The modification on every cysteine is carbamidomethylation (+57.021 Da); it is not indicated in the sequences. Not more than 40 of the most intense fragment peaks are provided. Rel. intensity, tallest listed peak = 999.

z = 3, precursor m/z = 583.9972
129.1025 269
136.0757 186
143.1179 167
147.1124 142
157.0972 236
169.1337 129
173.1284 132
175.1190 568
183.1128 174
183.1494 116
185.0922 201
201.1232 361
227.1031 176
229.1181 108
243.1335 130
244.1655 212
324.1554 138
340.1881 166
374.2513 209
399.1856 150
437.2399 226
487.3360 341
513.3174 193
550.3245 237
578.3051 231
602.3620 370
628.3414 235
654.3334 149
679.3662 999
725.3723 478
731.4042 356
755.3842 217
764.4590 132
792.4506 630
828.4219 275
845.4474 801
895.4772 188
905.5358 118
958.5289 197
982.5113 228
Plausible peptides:
  PPELLEIINEDIAKR | 0.99
Calculated mass: 1748.9672 Da
Mass error: +1.4 ppm
Backbone bonds with an ion: 11 of 14
From protein: Protein disulfide-isomerase A6 (PDIA6, Q15084)
Protein's organism: Homo sapiens
Neutral mass: 1748.970 Da
Order not fixed by the main ion series: P1-E3, A13-K14
Annotation:
- y1, 175.12
- y3, 374.25
- y4, 487.34
- y5, 602.36
- y6, 731.40
- y7, 845.45
- y8, 958.53
- b3, 324.16
- b4, 437.24
- b5, 550.32
- b6, 679.37
- b7, 792.45
- b8, 905.54
- y7-NH3, 828.42
- a7, 764.46
- DI-CO internal, 201.12
- PE internal, 227.10
- DI internal, 229.12
- EL internal, 243.13
- PEL internal, 340.19

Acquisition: Organism(s): Homo sapiens. Experimental condition: material: cell line; strain: OVCAR5. Fragmentation was done with HCD.